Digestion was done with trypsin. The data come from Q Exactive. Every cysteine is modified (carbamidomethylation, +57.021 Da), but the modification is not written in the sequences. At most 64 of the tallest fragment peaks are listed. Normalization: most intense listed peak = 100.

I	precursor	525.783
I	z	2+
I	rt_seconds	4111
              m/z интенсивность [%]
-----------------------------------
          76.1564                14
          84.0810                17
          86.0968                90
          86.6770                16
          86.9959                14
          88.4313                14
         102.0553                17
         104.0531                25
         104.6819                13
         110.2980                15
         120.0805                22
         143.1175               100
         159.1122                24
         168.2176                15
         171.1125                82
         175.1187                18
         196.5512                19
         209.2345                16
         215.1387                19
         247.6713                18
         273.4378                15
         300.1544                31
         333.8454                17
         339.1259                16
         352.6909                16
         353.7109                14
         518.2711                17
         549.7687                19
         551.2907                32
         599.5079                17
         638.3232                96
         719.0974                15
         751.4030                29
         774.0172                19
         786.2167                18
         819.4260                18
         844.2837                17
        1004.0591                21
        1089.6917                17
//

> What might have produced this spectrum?
* GLEISGTFAR, firm, 99%

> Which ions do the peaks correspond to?
imm L/I 86.0968, imm E 102.0553, imm F 120.0805, a2 143.1175, b2 171.1125, y1 175.1187, b3 300.1544, y5 551.2907, y6 638.3232, y7 751.4030